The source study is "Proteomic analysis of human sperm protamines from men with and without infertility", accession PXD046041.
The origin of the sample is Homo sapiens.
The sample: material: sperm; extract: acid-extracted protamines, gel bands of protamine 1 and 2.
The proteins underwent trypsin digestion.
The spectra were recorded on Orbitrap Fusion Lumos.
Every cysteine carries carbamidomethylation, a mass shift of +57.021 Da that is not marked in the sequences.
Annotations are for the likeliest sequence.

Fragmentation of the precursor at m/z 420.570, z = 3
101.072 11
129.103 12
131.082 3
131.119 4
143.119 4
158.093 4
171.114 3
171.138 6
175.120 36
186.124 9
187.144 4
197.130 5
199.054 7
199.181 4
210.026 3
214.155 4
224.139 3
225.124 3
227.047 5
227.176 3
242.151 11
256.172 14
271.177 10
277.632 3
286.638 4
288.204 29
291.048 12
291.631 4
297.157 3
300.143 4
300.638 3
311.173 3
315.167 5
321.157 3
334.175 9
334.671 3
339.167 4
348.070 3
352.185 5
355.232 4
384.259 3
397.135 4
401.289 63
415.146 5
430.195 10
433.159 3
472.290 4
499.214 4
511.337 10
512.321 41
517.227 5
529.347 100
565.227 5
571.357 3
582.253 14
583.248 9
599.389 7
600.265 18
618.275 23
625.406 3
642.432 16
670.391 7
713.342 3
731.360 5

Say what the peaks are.
m/z 175.120: y_1
m/z 288.204: y_2
m/z 401.289: y_3
m/z 529.347: y_4
m/z 642.432: y_5
m/z 186.124: b_2
m/z 315.167: b_3
m/z 430.195: b_4
m/z 517.227: b_5
m/z 618.275: b_6
m/z 731.360: b_7
m/z 158.093: y_1-17
m/z 271.177: y_2-17
m/z 384.259: y_3-17
m/z 511.337: y_4-18
m/z 512.321: y_4-17
m/z 625.406: y_5-17
m/z 297.157: b_3-18
m/z 499.214: b_5-18
m/z 600.265: b_6-18
m/z 300.638: b_6-18^2
m/z 713.342: b_7-18
m/z 199.181: internal LL-28
m/z 214.155: internal LQ-28
m/z 227.176: internal LL
m/z 242.151: internal LQ
m/z 433.159: internal EDST
m/z 101.072: immonium Q

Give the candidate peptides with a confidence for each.
GKEDSTLQLLR
How sure: 0.99
Alternative assignments: none found

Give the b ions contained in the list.
b2, b3, b4, b5, b6 and b7.

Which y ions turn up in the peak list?
y1, y2, y3, y4 and y5.

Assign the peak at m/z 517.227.
Ion b_5 is the peak at m/z 517.227: the first 5 residues (GKEDS), charge 1+.